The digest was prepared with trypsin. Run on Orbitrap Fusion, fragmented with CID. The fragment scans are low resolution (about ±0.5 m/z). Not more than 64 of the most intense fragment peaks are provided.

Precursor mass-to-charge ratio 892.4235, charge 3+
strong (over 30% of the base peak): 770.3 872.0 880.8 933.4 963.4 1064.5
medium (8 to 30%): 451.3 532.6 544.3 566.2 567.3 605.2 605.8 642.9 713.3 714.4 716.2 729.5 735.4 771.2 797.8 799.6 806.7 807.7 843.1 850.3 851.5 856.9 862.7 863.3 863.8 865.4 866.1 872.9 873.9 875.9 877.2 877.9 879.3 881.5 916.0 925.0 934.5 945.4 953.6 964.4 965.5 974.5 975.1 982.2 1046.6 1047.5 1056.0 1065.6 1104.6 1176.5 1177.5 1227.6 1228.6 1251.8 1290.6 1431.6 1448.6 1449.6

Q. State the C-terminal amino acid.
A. R, arginine.

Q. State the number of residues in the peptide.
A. 21 residues in total.

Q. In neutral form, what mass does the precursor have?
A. That works out to 2674.249 Da: (m/z − 1.00728) × 3.

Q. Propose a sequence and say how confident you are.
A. [TMT6plex]-EAYAADITYGTNNEYGFDYLR
P(correct): 99%
Not ruled out: none found

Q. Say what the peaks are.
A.
451.3: y3
566.2: y4
713.3: y5
770.3: y6
933.4: y7
1176.5: y9
1290.6: y10
1448.6: y12
856.9: y14++
735.4: b5
850.3: b6
963.4: b7
1064.5: b8
1227.6: b9
642.9: b10++
872.0: b14++
953.6: b15++
982.2: b16++
1431.6: y12-NH3
851.5: b6 iso1
934.5: y7 iso1
964.4: b7 iso1
1065.6: b8 iso1
1228.6: b9 iso1
1449.6: y12 iso1

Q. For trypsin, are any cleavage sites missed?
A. No missed cleavages.

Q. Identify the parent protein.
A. Protein translocase subunit SecA (secA, Q8X996), residues 168 to 188.